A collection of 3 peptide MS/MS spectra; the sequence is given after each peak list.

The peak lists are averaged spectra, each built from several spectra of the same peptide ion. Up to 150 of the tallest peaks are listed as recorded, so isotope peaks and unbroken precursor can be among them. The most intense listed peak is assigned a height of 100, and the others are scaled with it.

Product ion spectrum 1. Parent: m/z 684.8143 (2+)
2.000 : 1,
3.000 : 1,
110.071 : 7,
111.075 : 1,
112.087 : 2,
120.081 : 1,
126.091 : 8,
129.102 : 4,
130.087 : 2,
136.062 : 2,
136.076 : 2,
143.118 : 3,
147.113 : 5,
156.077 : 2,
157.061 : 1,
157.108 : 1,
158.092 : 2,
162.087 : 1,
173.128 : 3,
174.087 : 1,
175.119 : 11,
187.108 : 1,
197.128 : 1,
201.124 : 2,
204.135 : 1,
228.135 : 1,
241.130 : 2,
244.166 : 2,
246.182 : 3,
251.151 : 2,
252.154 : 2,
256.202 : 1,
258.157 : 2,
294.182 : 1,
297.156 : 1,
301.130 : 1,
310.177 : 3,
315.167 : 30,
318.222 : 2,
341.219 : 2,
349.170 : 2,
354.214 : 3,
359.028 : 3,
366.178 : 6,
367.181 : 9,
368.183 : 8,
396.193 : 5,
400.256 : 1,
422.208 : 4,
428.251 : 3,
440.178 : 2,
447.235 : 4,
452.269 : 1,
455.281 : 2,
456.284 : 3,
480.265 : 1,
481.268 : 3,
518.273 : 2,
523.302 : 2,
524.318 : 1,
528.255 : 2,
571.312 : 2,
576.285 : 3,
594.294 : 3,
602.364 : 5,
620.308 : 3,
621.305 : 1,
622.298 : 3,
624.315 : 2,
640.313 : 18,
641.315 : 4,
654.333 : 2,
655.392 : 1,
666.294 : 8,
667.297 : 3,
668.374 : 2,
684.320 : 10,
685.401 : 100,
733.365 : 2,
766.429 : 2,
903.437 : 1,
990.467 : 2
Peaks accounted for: y1 +K = 147.11, y2 +Y = 310.18, y3 +H = 447.24, y4 +A = 518.27, y6 +NT = 733.37, b2 +LS = 201.12, b3 +N = 315.17, y1-H2O = 129.10, y1-NH3 = 130.09, y8-CH4SO = 903.44, y9-CH4SO = 990.47, b3-H2O = 297.16, a2 = 173.13, H immonium = 110.07, Y immonium = 136.08, H immonium iso1 = 111.08
Best candidate: LSNSSM(+15.99)NTAHYK
Est. probability: 99%
Molecular formula: C56H89N17O21S; Explained intensity: 20%; Taxon: Escherichia coli; Order taken from the database: L1-S2, S4-M6, N7-T8

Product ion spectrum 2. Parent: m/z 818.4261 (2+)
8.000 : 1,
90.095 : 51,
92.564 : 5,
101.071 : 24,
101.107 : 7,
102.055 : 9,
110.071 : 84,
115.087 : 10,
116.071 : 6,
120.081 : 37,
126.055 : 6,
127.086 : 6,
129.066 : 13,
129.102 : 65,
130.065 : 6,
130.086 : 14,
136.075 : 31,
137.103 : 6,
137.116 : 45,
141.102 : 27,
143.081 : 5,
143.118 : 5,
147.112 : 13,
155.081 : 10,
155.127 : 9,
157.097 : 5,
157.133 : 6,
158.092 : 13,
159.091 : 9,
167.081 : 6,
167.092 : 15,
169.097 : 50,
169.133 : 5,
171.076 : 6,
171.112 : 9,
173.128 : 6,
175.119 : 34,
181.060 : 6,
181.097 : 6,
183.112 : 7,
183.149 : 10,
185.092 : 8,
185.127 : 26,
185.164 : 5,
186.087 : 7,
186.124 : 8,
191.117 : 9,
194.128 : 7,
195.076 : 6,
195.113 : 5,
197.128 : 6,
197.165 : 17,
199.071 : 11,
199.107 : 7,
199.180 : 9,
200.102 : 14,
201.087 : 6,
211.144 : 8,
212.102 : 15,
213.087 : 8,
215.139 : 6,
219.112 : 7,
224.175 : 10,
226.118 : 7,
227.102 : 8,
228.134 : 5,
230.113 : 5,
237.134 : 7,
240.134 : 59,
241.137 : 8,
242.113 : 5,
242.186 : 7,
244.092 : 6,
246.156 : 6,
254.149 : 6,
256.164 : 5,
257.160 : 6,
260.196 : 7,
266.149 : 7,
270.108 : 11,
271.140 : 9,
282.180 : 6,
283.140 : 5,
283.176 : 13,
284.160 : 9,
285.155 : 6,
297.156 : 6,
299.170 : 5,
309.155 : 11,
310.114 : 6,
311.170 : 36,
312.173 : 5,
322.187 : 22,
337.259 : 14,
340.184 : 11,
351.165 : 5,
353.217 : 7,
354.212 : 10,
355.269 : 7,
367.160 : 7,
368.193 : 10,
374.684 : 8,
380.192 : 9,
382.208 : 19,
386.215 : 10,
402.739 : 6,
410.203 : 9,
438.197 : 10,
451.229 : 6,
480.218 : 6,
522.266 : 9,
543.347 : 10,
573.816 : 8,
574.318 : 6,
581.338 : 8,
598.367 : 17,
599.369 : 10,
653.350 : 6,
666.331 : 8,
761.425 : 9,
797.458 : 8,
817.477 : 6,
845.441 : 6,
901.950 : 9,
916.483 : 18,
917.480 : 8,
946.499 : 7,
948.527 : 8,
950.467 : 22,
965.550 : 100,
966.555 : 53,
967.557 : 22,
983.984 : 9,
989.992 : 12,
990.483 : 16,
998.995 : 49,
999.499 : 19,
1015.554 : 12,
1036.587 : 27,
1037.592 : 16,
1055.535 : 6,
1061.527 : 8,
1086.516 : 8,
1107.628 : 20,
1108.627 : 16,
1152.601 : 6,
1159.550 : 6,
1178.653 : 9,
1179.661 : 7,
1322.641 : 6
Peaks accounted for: y1 +R = 175.12, y3 +PN = 386.22, y8 = 845.44, y9 +A = 916.48, y10 +V = 1015.55, y11 +H = 1152.60, b2 +LP = 211.14, y1-NH3 = 158.09, a2 = 183.15, H immonium = 110.07, y9 iso1 = 917.48
Best candidate: LPDSAHVASASTIPNR
Est. probability: 90%
Molecular formula: C69H114N22O24; Explained intensity: 11%; Taxon: Escherichia coli; Order taken from the database: L1-P2, D3-A5, S9-I13, P14-N15

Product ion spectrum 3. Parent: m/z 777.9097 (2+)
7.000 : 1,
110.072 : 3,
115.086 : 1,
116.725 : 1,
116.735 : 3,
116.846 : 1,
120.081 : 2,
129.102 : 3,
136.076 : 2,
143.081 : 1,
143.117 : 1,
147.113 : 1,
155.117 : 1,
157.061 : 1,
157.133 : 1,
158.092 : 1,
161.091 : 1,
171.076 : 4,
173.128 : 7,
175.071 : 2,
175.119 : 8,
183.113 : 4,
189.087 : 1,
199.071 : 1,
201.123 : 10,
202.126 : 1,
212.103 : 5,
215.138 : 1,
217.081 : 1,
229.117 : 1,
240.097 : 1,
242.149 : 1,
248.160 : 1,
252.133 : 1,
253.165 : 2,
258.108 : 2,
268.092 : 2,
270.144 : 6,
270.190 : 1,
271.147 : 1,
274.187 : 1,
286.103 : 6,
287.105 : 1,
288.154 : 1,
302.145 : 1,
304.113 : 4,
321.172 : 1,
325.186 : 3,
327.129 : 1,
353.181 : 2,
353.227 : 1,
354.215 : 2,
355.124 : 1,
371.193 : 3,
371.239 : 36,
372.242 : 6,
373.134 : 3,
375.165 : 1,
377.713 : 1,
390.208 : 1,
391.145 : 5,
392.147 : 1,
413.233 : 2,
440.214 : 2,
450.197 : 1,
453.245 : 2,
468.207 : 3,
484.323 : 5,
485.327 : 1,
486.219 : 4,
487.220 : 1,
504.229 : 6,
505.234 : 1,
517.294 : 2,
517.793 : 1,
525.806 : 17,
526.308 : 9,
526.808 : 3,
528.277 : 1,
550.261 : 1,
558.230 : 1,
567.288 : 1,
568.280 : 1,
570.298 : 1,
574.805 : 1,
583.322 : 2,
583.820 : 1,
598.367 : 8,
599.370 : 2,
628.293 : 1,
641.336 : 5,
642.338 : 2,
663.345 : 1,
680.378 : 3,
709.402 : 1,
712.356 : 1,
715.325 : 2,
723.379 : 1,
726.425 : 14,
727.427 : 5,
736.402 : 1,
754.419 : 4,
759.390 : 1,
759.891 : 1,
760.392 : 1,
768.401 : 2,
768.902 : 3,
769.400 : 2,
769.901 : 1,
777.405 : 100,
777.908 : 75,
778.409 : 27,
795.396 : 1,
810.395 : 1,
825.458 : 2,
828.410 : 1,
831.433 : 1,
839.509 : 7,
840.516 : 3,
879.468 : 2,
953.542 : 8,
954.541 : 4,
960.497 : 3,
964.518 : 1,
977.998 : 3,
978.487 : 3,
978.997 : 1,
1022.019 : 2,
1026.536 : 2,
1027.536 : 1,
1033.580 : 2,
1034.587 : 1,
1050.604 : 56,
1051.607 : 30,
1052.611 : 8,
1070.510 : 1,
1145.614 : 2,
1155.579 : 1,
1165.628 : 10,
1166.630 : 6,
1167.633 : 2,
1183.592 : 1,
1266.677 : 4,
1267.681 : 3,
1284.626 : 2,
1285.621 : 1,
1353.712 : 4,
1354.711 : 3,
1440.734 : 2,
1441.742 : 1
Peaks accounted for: y1 +R = 175.12, y2 +V = 274.19, y3 +P = 371.24, y4 +I = 484.32, y5 +N = 598.37, y6 +Q = 726.43, y7 +L = 839.51, b2 +LS = 201.12, b3 +S = 288.15, b5 +TD = 504.23, y1-NH3 = 158.09, y3-H2O = 353.23, y3-NH3 = 354.22, y6-NH3 = 709.40, y10-H2O++ = 574.81, y13-H2O++ = 712.36, b2-H2O = 183.11, b3-H2O = 270.14, b4-H2O = 371.19, b5-H2O = 486.22, a2 = 173.13, precursor-H2O++ = 768.90, precursor++ = 777.91, STD-H2O internal = 286.10, STD internal = 304.11, NIP internal = 325.19, SSTD internal = 391.15, QNIP internal = 453.25, PN(+0.98)LQN internal = 568.28, b2 iso1 = 202.13, b3-H2O iso1 = 271.15, STD-H2O internal iso1 = 287.11, y3 iso1 = 372.24, SSTD internal iso1 = 392.15, y4 iso1 = 485.33, b5-H2O iso1 = 487.22, b5 iso1 = 505.23, y5 iso1 = 599.37, y6 iso1 = 727.43, precursor-H2O++ iso1 = 769.40, precursor-H2O++ iso2 = 769.90, precursor++ iso1 = 778.41, y7 iso1 = 840.52
Best candidate: LSSTDPN(+0.98)LQNIPVR
Est. probability: 99%
Molecular formula: C66H111N19O24; Explained intensity: 40%; Taxon: Escherichia coli; Order taken from the database: L1-S2, T4-D5, P6-N7

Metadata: The specimen is from Escherichia coli. Fragmentation type: HCD.